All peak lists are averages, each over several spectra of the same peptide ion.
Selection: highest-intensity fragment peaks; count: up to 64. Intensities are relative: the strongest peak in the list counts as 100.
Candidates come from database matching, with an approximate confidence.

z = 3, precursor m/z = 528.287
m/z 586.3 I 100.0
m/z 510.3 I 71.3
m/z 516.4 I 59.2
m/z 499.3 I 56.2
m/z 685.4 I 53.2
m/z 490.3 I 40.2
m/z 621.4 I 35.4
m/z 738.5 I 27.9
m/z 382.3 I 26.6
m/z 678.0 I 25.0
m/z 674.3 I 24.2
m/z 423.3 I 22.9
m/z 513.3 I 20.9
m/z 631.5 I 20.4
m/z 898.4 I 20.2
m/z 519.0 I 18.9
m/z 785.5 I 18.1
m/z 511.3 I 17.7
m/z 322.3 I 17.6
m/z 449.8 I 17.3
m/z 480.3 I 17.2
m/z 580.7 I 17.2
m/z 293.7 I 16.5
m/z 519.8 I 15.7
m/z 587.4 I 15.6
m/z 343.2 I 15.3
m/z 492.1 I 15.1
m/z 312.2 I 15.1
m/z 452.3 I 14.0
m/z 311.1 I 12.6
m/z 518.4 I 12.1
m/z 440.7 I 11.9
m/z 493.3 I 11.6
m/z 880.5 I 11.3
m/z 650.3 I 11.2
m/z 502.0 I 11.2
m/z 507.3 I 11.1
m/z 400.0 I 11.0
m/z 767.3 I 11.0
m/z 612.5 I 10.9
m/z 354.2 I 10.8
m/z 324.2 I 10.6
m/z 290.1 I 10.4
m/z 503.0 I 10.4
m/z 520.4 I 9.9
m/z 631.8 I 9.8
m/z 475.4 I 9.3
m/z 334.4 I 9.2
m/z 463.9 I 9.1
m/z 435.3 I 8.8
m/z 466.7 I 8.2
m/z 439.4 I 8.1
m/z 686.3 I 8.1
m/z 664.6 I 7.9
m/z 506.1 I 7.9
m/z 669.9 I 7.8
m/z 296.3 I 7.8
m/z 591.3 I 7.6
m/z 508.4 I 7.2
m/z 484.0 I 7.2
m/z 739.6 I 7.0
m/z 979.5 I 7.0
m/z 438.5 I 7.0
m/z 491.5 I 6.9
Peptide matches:
#1 EVIDSLGAIVYTFR (almost certain, 99%)
Modifications: none | Matched intensity: 45% | Protein match: Uncharacterized protein C19A8.11c (SPAC19A8.11c, O13827) | Stretches of unproven order: E1-V2, D4-S5, F13-R14
Annotated peaks:
m/z 586.3 I 100.0 y(4)
m/z 510.3 I 71.3 ?
m/z 516.4 I 59.2 ?
m/z 499.3 I 56.2 b(10)^2
m/z 685.4 I 53.2 y(5)
m/z 490.3 I 40.2 b(10)-H2O^2
m/z 621.4 I 35.4 y(11)^2
m/z 738.5 I 27.9 ?
m/z 382.3 I 26.6 ?
m/z 678.0 I 25.0 y(12)^2
m/z 674.3 I 24.2 ?
m/z 423.3 I 22.9 y(3)
m/z 513.3 I 20.9 ?
m/z 631.5 I 20.4 b(12)^2
m/z 898.4 I 20.2 ?
m/z 519.0 I 18.9 ?
m/z 785.5 I 18.1 b(8)
m/z 511.3 I 17.7 ?
m/z 322.3 I 17.6 y(2)
m/z 449.8 I 17.3 b(9)^2
m/z 480.3 I 17.2 ?
m/z 580.7 I 17.2 ?
m/z 293.7 I 16.5 y(4)^2
m/z 519.8 I 15.7 ?
m/z 587.4 I 15.6 y(4) M+1
m/z 343.2 I 15.3 y(5)^2
m/z 492.1 I 15.1 ?
m/z 312.2 I 15.1 ?
m/z 452.3 I 14.0 ?
m/z 311.1 I 12.6 ?
m/z 518.4 I 12.1 ?
m/z 440.7 I 11.9 ?
m/z 493.3 I 11.6 ?
m/z 880.5 I 11.3 b(9)-H2O
m/z 650.3 I 11.2 ?
m/z 502.0 I 11.2 ?
m/z 507.3 I 11.1 ?
m/z 400.0 I 11.0 y(6)^2
m/z 767.3 I 11.0 ?
m/z 612.5 I 10.9 ?
m/z 354.2 I 10.8 ?
m/z 324.2 I 10.6 b(3)-H2O
m/z 290.1 I 10.4 ?
m/z 503.0 I 10.4 ?
m/z 520.4 I 9.9 y(9)^2
m/z 631.8 I 9.8 ?
m/z 475.4 I 9.3 ?
m/z 334.4 I 9.2 ?
m/z 463.9 I 9.1 y(8)^2
m/z 435.3 I 8.8 y(7)^2
m/z 466.7 I 8.2 ?
m/z 439.4 I 8.1 ?
m/z 686.3 I 8.1 y(5) M+1
m/z 664.6 I 7.9 ?
m/z 506.1 I 7.9 ?
m/z 669.9 I 7.8 ?
m/z 296.3 I 7.8 ?
m/z 591.3 I 7.6 ?
m/z 508.4 I 7.2 ?
m/z 484.0 I 7.2 ?
m/z 739.6 I 7.0 ?
m/z 979.5 I 7.0 b(10)-H2O
m/z 438.5 I 7.0 ?
m/z 491.5 I 6.9 ?

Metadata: The sample was obtained from Schizosaccharomyces pombe. Fragmentation mode: CID. Fragment tolerance: 0.5 m/z.